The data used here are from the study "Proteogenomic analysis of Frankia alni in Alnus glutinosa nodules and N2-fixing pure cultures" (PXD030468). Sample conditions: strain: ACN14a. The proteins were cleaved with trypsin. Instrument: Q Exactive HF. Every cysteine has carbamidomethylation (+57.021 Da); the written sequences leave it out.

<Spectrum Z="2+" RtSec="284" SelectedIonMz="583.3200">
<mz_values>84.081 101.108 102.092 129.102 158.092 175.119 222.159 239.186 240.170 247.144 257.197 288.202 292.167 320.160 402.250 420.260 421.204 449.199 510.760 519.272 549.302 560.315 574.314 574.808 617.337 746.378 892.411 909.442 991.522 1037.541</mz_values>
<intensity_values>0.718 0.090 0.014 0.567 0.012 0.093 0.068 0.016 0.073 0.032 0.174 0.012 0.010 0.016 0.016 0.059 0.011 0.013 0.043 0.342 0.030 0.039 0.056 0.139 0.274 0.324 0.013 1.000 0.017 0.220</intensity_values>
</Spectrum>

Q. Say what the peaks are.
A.
ion	m/z
y8	909.442
immonium K-NH3	84.081
y9^2+	519.272
y7	746.378
y6	617.337
y9	1037.541
b2	257.197
prec-NH3^2+	574.808
y1	175.119
a1	101.108
b2-NH3	240.170
b3	420.260
prec-H2O^2+	574.314
y9-NH3^2+	510.760
y5	560.315
b4	549.302
b9	991.522
b2-H2O	239.186
b3-H2O	402.250
y8-NH3	892.411
y1-NH3	158.092
y2	288.202
int(KY)	292.167

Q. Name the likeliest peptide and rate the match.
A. KKYEGGQSIR (prob. 0.99)

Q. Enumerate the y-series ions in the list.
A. y1, y2, y5, y6, y7, y8 and y9.

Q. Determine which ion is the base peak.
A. The ion observed at m/z 909.442 is y8. It represents the last 8 residues (YEGGQSIR), charge 1+.

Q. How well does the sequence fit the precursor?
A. By calculation the m/z is 583.3198, which means an error of +0.3 ppm.

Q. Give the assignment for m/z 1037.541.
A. At m/z 1037.541: y9, corresponding to the last 9 residues (KYEGGQSIR), charge 1+.